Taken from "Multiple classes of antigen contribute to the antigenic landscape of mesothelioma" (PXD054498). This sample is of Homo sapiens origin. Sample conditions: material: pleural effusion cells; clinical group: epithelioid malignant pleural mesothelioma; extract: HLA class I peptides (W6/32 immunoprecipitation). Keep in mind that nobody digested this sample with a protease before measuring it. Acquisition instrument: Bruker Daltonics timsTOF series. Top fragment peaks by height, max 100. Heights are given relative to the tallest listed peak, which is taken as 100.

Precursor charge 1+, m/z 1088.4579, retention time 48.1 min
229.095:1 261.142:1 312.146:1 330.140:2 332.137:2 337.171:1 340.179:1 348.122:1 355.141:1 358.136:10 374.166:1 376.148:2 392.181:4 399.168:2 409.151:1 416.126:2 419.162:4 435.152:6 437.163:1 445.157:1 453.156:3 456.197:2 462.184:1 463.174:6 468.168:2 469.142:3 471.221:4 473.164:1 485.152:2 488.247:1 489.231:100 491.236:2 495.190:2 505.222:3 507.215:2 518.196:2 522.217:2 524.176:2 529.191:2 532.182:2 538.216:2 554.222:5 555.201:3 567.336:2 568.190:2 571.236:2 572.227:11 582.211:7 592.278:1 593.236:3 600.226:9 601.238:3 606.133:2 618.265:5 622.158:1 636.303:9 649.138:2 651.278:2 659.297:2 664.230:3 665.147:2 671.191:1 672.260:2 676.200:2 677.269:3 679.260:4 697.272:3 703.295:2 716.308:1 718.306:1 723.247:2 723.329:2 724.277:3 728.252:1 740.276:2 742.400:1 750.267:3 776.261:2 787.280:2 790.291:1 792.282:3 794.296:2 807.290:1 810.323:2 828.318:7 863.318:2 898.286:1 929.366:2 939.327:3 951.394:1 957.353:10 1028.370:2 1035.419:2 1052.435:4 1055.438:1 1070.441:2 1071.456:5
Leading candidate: YSDSFPMEL 99%
Modifications: none
Molecular formula: C49H69N9O17S
Error: -2.4 ppm
Bond coverage: 6 of 8
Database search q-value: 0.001
Protein match: Signal transducer and activator of transcription 3 (STAT3, P40763)
Assignments:
ion	m/z
y4	489.231
a5	572.227
internal PME	358.136
b8	957.353
b5	600.226
y5	636.303
b5-H2O	582.211
b7	828.318
b4-H2O	435.152
b6-H2O	679.260
y4-H2O	471.221
y3	392.181
b6	697.272
b5 iso1	601.238
b4	453.156
a8	929.366
y6	723.329
precursor-H2O	1070.441
y2	261.142
internal PM	229.095
y3-H2O	374.166
internal SDSF	437.163